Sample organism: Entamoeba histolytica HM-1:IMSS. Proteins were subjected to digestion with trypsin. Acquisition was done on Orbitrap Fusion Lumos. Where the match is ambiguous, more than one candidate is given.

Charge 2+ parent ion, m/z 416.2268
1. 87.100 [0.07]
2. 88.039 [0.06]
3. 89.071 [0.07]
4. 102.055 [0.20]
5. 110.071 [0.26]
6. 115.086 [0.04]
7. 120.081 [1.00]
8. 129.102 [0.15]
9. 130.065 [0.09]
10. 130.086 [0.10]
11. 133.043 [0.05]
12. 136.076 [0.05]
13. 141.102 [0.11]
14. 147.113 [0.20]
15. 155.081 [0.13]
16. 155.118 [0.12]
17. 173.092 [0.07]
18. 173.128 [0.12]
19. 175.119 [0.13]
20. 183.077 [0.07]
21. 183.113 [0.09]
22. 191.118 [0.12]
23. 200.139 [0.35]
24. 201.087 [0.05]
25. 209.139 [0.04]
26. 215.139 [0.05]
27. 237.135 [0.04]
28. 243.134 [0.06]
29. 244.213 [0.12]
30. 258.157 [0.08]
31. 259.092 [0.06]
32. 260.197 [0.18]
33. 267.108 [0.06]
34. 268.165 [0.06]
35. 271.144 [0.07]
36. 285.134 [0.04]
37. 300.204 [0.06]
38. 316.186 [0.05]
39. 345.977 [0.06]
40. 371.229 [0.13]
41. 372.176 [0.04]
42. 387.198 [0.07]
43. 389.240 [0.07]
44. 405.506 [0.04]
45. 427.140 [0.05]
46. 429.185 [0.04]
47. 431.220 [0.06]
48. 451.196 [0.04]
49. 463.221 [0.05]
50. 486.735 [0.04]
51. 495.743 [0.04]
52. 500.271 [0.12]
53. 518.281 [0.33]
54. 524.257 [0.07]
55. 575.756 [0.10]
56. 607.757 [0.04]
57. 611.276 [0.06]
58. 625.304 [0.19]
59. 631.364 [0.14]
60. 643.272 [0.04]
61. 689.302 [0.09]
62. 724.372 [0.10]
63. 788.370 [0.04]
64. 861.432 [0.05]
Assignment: EAIEELK
ID confidence: 0.90
Next best: EALEELK [0.05]
I/L variants: identical fragment masses.
Modifications: none; Chemical formula: C36H62N8O14; Theoretical neutral mass: 830.4385 Da; Precursor neutral mass: 830.439 Da; Stretches of unproven order: E1-A2
Identified fragments (first sequence): a1 at 102.055, y1-18 at 129.102, y1-17 at 130.086, y1 at 147.113, a2 at 173.092, b2-18 at 183.077, b2 at 201.087, y2 at 260.197, y5(2+) at 316.186, y3-18 at 371.229, internal-IEE at 372.176, y3 at 389.240, y4-18 at 500.271, y4 at 518.281, y5 at 631.364